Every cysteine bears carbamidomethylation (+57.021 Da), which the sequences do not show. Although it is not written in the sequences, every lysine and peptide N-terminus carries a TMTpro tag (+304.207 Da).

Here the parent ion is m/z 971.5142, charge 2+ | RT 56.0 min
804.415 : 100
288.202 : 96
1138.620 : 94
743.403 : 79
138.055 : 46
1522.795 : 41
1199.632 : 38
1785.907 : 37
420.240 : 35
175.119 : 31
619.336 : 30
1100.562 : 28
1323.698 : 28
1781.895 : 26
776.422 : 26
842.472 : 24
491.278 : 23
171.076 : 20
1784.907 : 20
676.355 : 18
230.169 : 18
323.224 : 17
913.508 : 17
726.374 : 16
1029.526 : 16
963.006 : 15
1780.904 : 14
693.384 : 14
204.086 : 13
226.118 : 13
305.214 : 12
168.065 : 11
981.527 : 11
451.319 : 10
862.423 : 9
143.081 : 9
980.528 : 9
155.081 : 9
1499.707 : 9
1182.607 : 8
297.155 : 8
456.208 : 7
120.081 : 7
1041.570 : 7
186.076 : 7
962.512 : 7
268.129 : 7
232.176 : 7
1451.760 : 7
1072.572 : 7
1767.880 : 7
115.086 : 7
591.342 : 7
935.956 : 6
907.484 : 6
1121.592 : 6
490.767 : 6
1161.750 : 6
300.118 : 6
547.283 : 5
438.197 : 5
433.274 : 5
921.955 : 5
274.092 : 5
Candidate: DAQGQPQAVPVSGDLR (0.99)
Elemental formula: C76[13C]7H137N23[15N]2O28 | Precursor mass error: -5.2 ppm | Bond coverage: 12 of 15 | Protein match: Tenascin-X (TNXB, P22105) | Position in protein: 3298-3313 | Order not fixed by the main ion series: P10-V11, S12-D14
Fragment matches:
mz,ion
175.12,y(1)
288.20,y(2)
547.28,y(5)
743.40,y(7)
842.47,y(8)
913.51,y(9)
1041.57,y(10)
1138.62,y(11)
1323.70,y(13)
1451.76,y(14)
1522.80,y(15)
420.24,b(1)
491.28,b(2)
619.34,b(3)
676.36,b(4)
804.42,b(5)
1029.53,b(7)
1100.56,b(8)
1199.63,b(9)
1121.59,y(11)-NH3
1182.61,b(9)-NH3
591.34,a(3)
776.42,a(5)
1072.57,a(8)
962.51,prec-H2O++
963.01,prec-NH3++
226.12,internal-QP
297.16,internal-PQA
456.21,internal-PVSGD
305.21,whole tag

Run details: Sample from Homo sapiens. Digestion of the proteins employed trypsin. The measurements used Orbitrap Exploris 480 as the mass spectrometer and HCD for fragmentation.